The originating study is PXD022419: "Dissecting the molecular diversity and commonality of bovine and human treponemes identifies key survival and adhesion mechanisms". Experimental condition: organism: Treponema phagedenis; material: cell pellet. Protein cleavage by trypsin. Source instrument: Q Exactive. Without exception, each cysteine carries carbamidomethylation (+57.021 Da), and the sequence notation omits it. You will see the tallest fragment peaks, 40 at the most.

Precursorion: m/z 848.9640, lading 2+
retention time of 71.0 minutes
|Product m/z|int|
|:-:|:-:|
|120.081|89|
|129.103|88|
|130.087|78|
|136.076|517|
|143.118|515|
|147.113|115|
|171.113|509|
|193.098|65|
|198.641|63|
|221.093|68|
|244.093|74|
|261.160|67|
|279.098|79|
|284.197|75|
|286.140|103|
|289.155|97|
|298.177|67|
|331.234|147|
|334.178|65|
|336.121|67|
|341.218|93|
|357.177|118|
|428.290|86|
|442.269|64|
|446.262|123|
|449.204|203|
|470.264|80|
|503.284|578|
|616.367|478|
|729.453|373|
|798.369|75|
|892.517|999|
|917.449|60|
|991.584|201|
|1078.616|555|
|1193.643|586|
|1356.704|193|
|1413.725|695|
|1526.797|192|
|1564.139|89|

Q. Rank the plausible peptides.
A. AVLGYDSVYLLGDAIK (secure)

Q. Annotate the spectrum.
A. y1-H2O 129.103, y1-NH3 130.087, imm. Y 136.076, a2 143.118, y1 147.113, b2 171.113, GY-CO internal 193.098, GY internal 221.093, GDA internal 244.093, YD internal 279.098, b3 284.197, LGD internal 286.140, y3 331.234, LGY internal 334.178, GYD internal 336.121, b4 341.218, LGDA internal 357.177, y4 446.262, LGYD internal 449.204, y5 503.284, y6 616.367, y7 729.453, y8 892.517, y9 991.584, y10 1078.616, y11 1193.643, y12 1356.704, y13 1413.725